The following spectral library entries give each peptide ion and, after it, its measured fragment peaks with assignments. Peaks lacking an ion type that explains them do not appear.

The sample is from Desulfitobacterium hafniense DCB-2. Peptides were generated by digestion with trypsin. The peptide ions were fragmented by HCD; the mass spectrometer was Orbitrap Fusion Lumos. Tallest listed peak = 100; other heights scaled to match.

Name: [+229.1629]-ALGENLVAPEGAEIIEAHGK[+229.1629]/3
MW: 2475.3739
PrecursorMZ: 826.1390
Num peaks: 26
110.072 13 imm(H)
187.073 7 internal GE
199.109 7 internal PE-CO
227.104 15 internal PE
230.172 31 cleaved tag
243.136 8 internal EI
284.126 22 internal PEG
285.684 11 y3^2
301.210 12 b1
355.164 16 internal APEG
376.279 18 y1
414.295 14 b2
433.301 63 y2
471.317 11 b3
484.208 21 internal PEGAE
570.361 40 y3
600.360 26 b4
641.398 25 y4
686.408 8 a5
714.404 100 b5
770.441 25 y5
883.526 21 y6
926.557 54 b7
996.608 8 y7
997.595 56 b8
1480.805 8 b13
P(correct): 99%

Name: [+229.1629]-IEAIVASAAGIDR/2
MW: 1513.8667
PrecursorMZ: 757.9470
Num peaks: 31
158.094 10 y1-NH3
175.120 78 y1
230.172 100 cleaved tag
273.122 21 y2-NH3
314.174 9 internal EAI
315.262 37 a1
343.257 34 b1
443.229 7 y4-NH3
444.306 13 a2
460.255 7 y4
472.301 56 b2
515.344 12 a3
531.293 8 y5
543.339 62 b3
602.330 7 y6
628.429 11 a4
656.424 70 b4
689.363 12 y7
755.493 46 b5
760.401 24 y8
826.530 25 b6
859.470 34 y9
895.552 13 b7-H2O
913.563 16 b7
966.590 12 b8-H2O
972.555 23 y10
1043.592 44 y11
1055.638 9 b9
1112.660 11 b10
1154.625 9 y12-H2O
1172.635 62 y12
P(correct): 99%

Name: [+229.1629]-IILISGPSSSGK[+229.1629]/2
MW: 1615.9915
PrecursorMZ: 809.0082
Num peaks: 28
199.182 4 internal IL-CO
227.176 5 internal IL
230.171 100 cleaved tag
315.261 42 a1
343.257 75 b1
376.278 11 y1
428.346 9 a2
433.300 14 y2
456.341 75 b2
520.333 12 y3
541.431 8 a3
569.426 65 b3
607.365 11 y4
654.515 6 a4
682.511 23 b4
694.397 5 y5
751.532 3 b5-H2O
769.543 10 b5
791.451 24 y6
826.564 5 b6
830.463 2 y7-H2O
848.473 32 y7
917.493 5 y8-H2O
935.505 59 y8
1030.580 2 y9-H2O
1048.589 19 y9
1161.674 17 y10
1274.757 12 y11
P(correct): 99%

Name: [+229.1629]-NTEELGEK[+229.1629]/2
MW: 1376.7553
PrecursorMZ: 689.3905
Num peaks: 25
230.172 100 cleaved tag
316.221 13 a1
344.216 34 b1
376.280 41 y1
417.270 14 a2
445.265 18 b2
505.323 13 y2
546.314 14 a3
562.346 50 y3
574.309 40 b3
675.358 23 a4
675.430 36 y4
680.386 15 p-H2O^2
680.879 20 p-NH3^2
703.353 73 b4
786.464 6 y5-H2O
788.443 10 a5
804.474 23 y5
816.438 31 b5
873.460 20 b6
915.507 5 y6-H2O
933.518 16 y6
974.509 10 a7
1002.504 26 b7
1034.567 23 y7
P(correct): 99%